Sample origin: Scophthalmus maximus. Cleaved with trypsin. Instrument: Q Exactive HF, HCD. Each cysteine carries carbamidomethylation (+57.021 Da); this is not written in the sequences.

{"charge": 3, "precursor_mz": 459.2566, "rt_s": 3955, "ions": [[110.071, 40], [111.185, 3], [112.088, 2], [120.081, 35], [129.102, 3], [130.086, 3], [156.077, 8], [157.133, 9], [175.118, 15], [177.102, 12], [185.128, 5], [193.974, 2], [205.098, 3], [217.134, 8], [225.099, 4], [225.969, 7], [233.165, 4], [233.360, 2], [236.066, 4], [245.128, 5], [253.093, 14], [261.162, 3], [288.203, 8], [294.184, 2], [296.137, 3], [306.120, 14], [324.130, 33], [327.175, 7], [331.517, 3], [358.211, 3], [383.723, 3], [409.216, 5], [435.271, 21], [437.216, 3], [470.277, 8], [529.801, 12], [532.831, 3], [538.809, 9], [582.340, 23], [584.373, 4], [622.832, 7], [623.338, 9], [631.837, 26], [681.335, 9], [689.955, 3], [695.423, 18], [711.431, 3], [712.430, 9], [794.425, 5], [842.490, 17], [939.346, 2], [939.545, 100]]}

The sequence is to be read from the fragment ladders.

The precursor at m/z 459.2566, charge 3+, has a neutral mass of 1374.748 Da.

y fragments, read from the C-terminus, starting with one water and one proton (19.018):
y1 175.118: +156.100 = R
y2 288.203: +113.085 = L/I
y3 435.271: +147.068 = F
y4 582.340: +147.069 = F
y5 695.423: +113.083 = L/I
y6 842.490: +147.067 = F
y7 939.545: +97.055 = P
Subtract the last y ion from the whole peptide (MH+): 436.21 = a gap, not read here

b ions in order from the N-terminus, measured from a proton (1.007):
b2 185.128: +184.121 = a mass that would fit A + L/I
b4 437.216: +252.088 = a mass that would fit D + H
b6 681.335: +244.119 = a mass that would fit F + P, or L/I + M
b7 794.425: +113.090 = L/I

Putting the steps together: {184.121}{252.088}PFLFFLR. This is not a full sequence. Leu and Ile weigh the same, so both are written L.

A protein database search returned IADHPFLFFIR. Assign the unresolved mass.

184.121 Da is IA, whose residues add up to 184.121.
252.088 Da is DH, whose residues add up to 252.086.
The peptide's calculated mass is 1374.745 Da.

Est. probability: 99%
Fragment assignments: y(1) at 175.118 | y(2) at 288.203 | y(3) at 435.271 | y(4) at 582.340 | y(5) at 695.423 | y(6) at 842.490 | y(7) at 939.545 | y(7)²⁺ at 470.277 | y(8)²⁺ at 538.809 | y(10)²⁺ at 631.837 | b(2) at 185.128 | b(4) at 437.216 | b(6) at 681.335 | b(7) at 794.425 | y(10)-H2O²⁺ at 622.832 | a(2) at 157.133 | a(4) at 409.216 | internal-PF-CO at 217.134 | internal-DH-CO at 225.099 | internal-FL-CO at 233.165 | internal-PF at 245.128 | internal-DH at 253.093 | internal-FL at 261.162 | internal-ADH at 324.130 | internal-PFL at 358.211 | immonium H at 110.071 | immonium R-NH3 at 112.088 | immonium F at 120.081 | y(10)-H2O²⁺+i at 623.338